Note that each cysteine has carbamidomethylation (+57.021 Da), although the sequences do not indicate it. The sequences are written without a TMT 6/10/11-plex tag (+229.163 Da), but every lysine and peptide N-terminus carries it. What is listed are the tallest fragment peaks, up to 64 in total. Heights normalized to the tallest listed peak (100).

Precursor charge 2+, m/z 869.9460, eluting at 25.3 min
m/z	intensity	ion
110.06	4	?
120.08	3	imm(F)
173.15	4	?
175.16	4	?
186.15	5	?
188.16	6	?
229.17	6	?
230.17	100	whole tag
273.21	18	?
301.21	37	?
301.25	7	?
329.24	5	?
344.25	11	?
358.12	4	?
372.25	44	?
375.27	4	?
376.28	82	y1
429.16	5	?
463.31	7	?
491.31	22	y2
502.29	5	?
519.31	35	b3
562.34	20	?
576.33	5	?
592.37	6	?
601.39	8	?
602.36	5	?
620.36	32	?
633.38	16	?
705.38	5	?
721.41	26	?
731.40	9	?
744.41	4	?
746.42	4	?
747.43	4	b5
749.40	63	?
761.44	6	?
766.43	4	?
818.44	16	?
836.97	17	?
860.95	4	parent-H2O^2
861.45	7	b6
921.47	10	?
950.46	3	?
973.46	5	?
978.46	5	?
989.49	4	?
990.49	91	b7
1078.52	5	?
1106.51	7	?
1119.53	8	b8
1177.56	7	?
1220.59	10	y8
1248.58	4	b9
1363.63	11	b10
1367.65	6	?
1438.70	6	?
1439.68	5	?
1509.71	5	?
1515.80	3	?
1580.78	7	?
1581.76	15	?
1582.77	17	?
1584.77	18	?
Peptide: FAALDNEEEDK, probability 0.60; else AFALDNEEEDK, probability 0.30
The peaks leave doubt about the order of one residue pair.
Neutral mass: 1737.877 Da

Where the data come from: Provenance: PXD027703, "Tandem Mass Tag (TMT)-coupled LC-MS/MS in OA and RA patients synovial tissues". Organism(s): Homo sapiens. The sample: run type: fraction series; material: synovial tissue; mixed groups: rheumatoid arthritis pools and osteoarthritis pools; extract: high pH reversed-phase peptide fraction. For digestion, trypsin was used. Spectra from Q Exactive, fragmentation method HCD.